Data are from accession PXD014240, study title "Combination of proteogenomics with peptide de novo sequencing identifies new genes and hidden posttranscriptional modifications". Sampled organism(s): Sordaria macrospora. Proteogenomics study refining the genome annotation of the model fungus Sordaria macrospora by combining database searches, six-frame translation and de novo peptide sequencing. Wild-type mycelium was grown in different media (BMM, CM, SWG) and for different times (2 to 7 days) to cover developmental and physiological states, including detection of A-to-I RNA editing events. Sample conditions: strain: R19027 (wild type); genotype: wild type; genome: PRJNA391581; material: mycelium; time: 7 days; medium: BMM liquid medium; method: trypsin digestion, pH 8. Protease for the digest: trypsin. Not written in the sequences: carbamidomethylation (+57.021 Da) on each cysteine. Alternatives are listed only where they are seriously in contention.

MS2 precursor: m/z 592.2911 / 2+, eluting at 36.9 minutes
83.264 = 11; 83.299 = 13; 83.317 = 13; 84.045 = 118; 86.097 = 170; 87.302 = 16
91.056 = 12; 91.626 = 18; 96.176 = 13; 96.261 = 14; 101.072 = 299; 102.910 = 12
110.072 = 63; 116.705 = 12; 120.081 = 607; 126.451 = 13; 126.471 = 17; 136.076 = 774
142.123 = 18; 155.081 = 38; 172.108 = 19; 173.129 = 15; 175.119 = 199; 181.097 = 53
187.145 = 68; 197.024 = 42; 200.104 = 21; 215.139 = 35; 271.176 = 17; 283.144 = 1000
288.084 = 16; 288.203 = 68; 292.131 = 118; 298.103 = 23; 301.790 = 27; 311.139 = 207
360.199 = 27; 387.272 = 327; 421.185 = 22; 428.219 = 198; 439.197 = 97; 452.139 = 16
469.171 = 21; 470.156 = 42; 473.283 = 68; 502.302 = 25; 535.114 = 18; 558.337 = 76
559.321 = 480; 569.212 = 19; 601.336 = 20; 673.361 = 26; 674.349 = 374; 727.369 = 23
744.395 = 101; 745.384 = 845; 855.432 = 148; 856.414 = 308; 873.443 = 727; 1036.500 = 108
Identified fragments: [(84.05, "Imm-Q-NH3"), (86.10, "Imm-L/I"), (101.07, "Imm-Q"), (120.08, "Imm-F"), (136.08, "Imm-Y"), (172.11, "internal QA-CO"), (175.12, "y1"), (200.10, "internal QA"), (271.18, "y2-NH3"), (283.14, "a2"), (288.08, "internal DGN[Deamidated]"), (288.20, "y2"), (292.13, "internal YQ"), (311.14, "b2"), (387.27, "y3"), (421.19, "b3-H2O"), (428.22, "y8-H2O++"), (439.20, "b3"), (502.30, "y4"), (559.32, "y5"), (674.35, "y6"), (727.37, "y7-H2O"), (745.38, "y7"), (855.43, "y8-H2O"), (856.41, "y8-NH3"), (873.44, "y8"), (1036.50, "y9")]
Candidate: FYQADGN[Deamidated]VLR (0.99)
Mods: deamidation on N7
Molecular formula: C53H78N14O17
Calculated mass: 1182.5669 Da
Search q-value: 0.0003
Source protein: Fruit body lectin homologue (tap1, Q50IV4)
Location: 128-137
Taxon: Sordaria macrospora
Residues the ladder does not order: none